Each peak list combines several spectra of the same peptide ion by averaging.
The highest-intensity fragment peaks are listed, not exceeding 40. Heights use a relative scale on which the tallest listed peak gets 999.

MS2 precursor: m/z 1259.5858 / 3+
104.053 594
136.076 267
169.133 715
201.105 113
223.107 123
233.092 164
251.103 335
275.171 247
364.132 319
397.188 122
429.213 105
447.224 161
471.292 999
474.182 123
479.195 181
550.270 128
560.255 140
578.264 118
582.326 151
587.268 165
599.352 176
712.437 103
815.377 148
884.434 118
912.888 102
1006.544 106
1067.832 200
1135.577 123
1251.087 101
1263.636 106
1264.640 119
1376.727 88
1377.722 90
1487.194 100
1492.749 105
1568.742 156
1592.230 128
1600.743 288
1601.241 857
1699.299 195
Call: YSMPVPMMNIIN[+0.9840]GGEHADNNVDIQEFM[+15.9949]IQPVGAK
Posterior probability: 0.50
Runners-up: YSMPVPMMNIINGGEHADNN[+0.9840]VDIQEFM[+15.9949]IQPVGAK (0.15); YSMPVPMMN[+0.9840]IINGGEHADNNVDIQEFM[+15.9949]IQPVGAK (0.10); YSMPVPMMNIINGGEHADN[+0.9840]NVDIQEFM[+15.9949]IQPVGAK (0.10)
Protein: Enolase (eno, P0A6P9)
Marked peaks under the best match:
y3 275.171
y5 471.292
y6 599.352
y7 712.437
y9 1006.544
y10 1135.577
y11 1263.636
y12 1376.727
b2 251.103
b4 479.195
b5 578.264
y6-NH3 582.326
b2-H2O 233.092
b3-H2O 364.132
b5-H2O 560.255
a2 223.107
a5 550.270
int PMMN 474.182
int PMMNI 587.268
immonium M 104.053
immonium Y 136.076
y11 iso1 1264.640
y12 iso1 1377.722

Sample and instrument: Biological source: Escherichia coli. Dissociation method: HCD.